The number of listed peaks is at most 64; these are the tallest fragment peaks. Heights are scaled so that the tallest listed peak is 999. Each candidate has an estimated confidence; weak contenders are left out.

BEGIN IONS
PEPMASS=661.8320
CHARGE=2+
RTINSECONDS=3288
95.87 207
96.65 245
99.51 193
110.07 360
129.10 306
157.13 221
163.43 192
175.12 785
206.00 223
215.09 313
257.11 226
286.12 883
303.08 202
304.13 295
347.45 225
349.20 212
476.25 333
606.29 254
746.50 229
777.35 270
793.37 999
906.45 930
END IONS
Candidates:
#1 MTAILTTDVSDR 0.90
Modified residues: none
Formula: C54H95N15O21S
Calculated mass: 1321.6548 Da
Error: -4.0 ppm
Share of listed intensity explained: 56%
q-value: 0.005
Protein match: Ankyrin 2 (ANK2, A0ABI7Y0V4)
Position in protein: 1543-1554
Protein's organism: Felis catus
Measured neutral mass: 1321.649 Da
Order not shown by the fragments: M1-A3, T6-D8, V9-D11
Ion assignments:
175.12 y(1)
215.09 b(2)-H2O
286.12 b(3)-H2O
304.13 b(3)
476.25 y(4)
793.37 y(7)
906.45 y(8)

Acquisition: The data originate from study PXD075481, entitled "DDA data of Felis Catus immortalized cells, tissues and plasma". In terms of species, the sample is from Felis catus. The peptides result from digestion with trypsin. Run on Q Exactive HF, fragmented with HCD.